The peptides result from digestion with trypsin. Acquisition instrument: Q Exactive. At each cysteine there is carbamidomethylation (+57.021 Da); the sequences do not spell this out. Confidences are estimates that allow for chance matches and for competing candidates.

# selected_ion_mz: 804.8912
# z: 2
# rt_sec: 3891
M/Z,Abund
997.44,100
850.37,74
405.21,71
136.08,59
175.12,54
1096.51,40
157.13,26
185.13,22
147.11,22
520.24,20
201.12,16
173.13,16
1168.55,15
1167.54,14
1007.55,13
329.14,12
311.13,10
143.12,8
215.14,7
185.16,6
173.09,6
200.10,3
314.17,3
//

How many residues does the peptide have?
It contains 14 residues.

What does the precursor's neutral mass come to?
1607.768 Da; that is (m/z − 1.00728) times 2.

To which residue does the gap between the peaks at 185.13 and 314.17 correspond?
A difference of 129.04 is observed; it matches glutamate (E), residue mass 129.04.

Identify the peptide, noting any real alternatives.
1) LAEQAVFGSWN[Deamidated]TER: almost certain

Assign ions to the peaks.
157.13: a2
175.12: y1
185.13: b2
200.10: internal QA
311.13: internal AEQ-H2O
314.17: b3
329.14: internal AEQ
405.21: y3
520.24: y4
850.37: y7
997.44: y8
1096.51: y9
1167.54: y10
1168.55: y10 isotope

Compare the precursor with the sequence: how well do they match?
Referenced to the computed m/z of 804.8863, the error is +6.1 ppm.

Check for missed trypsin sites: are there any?
It has none.